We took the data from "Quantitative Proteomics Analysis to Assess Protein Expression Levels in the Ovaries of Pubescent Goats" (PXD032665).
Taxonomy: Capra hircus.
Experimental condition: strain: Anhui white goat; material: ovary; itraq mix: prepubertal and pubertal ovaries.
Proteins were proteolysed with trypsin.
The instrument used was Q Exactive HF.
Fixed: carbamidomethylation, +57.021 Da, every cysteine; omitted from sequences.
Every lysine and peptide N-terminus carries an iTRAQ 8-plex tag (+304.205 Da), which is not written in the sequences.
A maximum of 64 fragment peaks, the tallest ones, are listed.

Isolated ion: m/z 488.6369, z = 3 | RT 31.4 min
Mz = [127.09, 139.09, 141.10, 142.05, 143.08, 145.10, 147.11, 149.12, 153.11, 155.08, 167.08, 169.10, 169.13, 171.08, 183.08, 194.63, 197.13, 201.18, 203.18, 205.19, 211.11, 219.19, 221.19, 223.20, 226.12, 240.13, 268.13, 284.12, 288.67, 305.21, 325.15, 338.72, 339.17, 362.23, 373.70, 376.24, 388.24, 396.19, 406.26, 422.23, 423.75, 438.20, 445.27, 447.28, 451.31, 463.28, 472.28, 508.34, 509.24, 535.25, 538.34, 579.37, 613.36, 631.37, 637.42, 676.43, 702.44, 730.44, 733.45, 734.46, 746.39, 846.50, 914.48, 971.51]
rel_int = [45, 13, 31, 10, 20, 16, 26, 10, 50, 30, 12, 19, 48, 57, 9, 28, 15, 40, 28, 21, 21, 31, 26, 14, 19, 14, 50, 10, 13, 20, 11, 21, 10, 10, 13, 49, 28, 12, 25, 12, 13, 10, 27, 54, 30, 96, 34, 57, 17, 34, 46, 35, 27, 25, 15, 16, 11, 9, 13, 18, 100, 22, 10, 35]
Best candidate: AAPSVPVSK
How sure: 0.99
Other contenders: none close
Modified residues: only the fixed ones
Molecular formula: C52[13C]14H114N16[15N]2O18
Precursor mass error: -5.5 ppm
Intensity explained: 18%
Fragment matches:
m/z 305.21: intact tag
m/z 376.24: b1
m/z 447.28: b2
m/z 451.31: y1
m/z 538.34: y2
m/z 613.36: b4-H2O
m/z 631.37: b4
m/z 637.42: y3
m/z 702.44: a5
m/z 730.44: b5
m/z 734.46: y4